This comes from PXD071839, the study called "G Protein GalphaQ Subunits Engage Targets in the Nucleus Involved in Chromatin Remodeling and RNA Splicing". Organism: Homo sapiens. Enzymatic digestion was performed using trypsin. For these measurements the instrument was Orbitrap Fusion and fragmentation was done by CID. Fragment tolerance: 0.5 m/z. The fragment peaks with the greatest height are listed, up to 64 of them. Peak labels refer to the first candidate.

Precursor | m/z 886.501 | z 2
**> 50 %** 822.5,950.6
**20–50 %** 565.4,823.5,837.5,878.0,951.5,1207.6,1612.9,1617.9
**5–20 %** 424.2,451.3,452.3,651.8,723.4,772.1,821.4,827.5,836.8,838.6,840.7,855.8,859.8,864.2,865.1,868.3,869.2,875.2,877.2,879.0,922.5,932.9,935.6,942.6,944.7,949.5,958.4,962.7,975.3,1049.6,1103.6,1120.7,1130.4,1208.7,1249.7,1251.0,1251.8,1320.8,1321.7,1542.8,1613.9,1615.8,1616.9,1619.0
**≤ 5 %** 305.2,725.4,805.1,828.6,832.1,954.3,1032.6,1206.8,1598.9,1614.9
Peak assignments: y1 at 451.3, y3 at 725.4, y4 at 822.5, y5 at 935.6, y6 at 1049.6, y7 at 1120.7, y9 at 1320.8, b1 at 452.3, b4 at 723.4, b5 at 837.5, b6 at 950.6, y6-NH3 at 1032.6, y7-NH3 at 1103.6, a6 at 922.5, y2 or b2 at 565.4, y8 or b8 at 1207.6, y4 M+1 at 823.5, b5 M+1 at 838.6, b6 M+1 at 951.5
Sequence: (+304.21)-FISANLPC(+57.02)NK(+304.21) - 99%
Mods: a TMTpro tag on the N-terminus, carbamidomethylation on C8 and a TMTpro tag on K10 | Chemical formula: C67[13C]14H132N16[15N]4O21S | Share of listed intensity explained: 54% | Cleavages seen: 7 of 9 | Measured neutral mass: 1770.987 Da | Order taken from the database: I2-S3, C8-N9